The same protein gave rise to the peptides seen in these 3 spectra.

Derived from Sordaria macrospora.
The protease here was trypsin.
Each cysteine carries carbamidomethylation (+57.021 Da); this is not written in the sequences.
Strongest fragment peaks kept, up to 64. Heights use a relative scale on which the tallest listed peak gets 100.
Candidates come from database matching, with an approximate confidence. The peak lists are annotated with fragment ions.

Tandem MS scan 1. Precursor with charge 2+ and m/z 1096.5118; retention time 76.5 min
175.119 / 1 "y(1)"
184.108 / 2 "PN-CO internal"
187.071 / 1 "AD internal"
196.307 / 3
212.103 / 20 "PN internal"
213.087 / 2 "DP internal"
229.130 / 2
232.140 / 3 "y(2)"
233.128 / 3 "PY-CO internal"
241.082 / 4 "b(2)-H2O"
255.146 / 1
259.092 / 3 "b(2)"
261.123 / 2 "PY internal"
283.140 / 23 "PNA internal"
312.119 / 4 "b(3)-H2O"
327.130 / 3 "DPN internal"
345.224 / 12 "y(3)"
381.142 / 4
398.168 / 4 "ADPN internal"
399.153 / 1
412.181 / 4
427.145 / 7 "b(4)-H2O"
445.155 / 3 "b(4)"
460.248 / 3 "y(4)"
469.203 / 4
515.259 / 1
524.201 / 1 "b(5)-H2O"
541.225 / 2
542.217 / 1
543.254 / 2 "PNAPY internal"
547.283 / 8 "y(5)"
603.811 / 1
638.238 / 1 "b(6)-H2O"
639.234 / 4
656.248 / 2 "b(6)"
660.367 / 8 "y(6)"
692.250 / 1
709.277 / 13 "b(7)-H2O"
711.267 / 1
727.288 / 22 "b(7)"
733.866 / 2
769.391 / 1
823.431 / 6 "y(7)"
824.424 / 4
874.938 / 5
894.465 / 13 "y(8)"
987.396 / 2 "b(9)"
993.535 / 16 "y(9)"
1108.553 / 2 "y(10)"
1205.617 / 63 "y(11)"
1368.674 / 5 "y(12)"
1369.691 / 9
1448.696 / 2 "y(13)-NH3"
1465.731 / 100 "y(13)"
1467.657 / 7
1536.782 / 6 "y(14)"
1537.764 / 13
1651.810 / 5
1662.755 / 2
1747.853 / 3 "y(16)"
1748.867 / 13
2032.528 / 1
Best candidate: EEADPNAPYPDVAYLSDLGR
Reliability: almost certain
Alternative assignments: none close

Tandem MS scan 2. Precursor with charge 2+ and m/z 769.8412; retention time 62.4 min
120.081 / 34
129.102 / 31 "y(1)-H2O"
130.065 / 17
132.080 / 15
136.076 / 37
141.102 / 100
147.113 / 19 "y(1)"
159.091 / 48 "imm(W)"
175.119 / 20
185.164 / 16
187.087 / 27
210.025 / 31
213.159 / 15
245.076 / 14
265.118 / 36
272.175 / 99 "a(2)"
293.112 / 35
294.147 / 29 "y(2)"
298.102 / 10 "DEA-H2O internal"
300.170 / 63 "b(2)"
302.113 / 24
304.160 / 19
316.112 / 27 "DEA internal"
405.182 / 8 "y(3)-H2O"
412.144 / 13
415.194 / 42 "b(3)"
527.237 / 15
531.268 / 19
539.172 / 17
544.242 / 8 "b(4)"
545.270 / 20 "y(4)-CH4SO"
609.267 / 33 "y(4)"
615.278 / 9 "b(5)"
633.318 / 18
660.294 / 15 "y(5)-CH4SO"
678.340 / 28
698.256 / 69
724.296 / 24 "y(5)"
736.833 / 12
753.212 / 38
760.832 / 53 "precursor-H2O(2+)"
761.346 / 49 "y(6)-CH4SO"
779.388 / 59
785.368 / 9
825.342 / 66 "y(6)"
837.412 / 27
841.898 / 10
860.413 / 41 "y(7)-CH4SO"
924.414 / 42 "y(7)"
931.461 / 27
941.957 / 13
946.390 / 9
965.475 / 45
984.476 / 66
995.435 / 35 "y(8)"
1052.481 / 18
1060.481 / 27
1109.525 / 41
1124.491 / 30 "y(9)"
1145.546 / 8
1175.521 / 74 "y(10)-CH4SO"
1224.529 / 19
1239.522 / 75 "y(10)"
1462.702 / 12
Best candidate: LWDEAVTDWEM[Oxidation]K
Reliability: highly likely
Alternative assignments: none close

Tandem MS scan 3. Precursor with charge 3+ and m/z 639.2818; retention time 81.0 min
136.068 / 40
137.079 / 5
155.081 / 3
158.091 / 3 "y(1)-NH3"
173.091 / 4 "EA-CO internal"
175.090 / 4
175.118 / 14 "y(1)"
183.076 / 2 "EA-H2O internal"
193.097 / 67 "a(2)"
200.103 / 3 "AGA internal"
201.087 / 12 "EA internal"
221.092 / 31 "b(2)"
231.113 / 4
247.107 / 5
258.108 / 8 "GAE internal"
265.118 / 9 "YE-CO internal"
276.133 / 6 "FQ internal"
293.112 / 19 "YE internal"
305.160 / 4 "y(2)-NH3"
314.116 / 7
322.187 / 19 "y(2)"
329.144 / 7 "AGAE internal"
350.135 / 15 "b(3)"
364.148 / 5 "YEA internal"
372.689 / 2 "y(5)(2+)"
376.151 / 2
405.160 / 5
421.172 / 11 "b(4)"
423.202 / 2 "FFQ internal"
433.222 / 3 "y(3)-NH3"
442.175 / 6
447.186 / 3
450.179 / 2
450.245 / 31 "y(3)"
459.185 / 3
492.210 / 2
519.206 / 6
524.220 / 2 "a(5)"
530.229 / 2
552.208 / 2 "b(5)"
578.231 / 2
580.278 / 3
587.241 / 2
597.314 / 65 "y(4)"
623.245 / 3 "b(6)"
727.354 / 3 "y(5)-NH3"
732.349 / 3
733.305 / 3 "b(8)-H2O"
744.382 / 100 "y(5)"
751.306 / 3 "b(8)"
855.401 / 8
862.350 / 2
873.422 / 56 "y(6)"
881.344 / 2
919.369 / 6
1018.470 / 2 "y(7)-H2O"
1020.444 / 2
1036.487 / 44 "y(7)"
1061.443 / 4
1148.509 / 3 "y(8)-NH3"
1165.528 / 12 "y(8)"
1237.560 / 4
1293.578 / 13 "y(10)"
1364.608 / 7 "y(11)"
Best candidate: GYEAMAGAEYEFFQFR
Reliability: almost certain
Alternative assignments: none close

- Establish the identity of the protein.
  Glutamine synthetase (SMACR_05987, A0A8S8ZW67).

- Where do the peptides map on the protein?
  GYEAMAGAEYEFFQFR (119-134), EEADPNAPYPDVAYLSDLGR (271-290), LWDEAVTDWEMK (446-457).

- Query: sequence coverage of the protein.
  Together they cover 48 out of 463 residues (10%).